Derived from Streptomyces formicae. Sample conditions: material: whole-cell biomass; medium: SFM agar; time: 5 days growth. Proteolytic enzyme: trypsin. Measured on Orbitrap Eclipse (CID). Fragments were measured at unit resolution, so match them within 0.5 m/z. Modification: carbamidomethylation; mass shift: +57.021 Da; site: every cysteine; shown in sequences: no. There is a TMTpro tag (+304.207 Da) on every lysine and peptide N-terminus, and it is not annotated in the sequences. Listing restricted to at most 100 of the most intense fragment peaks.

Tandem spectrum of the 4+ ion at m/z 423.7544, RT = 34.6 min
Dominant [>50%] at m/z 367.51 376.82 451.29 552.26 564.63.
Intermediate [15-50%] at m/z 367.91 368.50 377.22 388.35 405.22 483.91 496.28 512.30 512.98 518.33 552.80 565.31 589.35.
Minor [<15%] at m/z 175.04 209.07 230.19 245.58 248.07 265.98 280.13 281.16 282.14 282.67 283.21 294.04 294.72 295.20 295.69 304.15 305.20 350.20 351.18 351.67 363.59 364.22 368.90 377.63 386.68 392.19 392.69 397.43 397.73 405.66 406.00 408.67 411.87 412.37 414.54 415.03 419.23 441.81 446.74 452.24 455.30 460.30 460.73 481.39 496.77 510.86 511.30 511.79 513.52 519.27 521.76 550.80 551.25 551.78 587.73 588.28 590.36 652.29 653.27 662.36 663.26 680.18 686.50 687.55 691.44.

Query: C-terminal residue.
The residue is lysine (K).

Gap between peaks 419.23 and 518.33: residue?
The match is valine (V): gap 99.10, residue mass 99.07.

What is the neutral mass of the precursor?
It is 1690.988 Da, since (m/z − 1.00728) × 4 gives that value.

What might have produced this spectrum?
NVAHGHAHIK
Confidence: 99%

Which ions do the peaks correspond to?
m/z 451.29: y1
m/z 282.67: y2 2+
m/z 304.15: y5 3+
m/z 483.91: y6 2+
m/z 552.26: y7 2+
m/z 587.73: y8 2+
m/z 419.23: b1
m/z 518.33: b2
m/z 589.35: b3
m/z 392.19: b5 2+
m/z 496.28: b7 2+
m/z 564.63: y2 or b8 2+
m/z 452.24: y1 13C
m/z 519.27: b2 13C
m/z 590.36: b3 13C

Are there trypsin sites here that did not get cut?
Zero.

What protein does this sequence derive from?
Small ribosomal subunit protein uS11 (rpsK, A0A291QDQ8), residues 20 to 29.

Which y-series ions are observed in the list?
y1, y2, y5, y6, y7 and y8.

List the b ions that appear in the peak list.
b1, b2, b3, b5 and b7.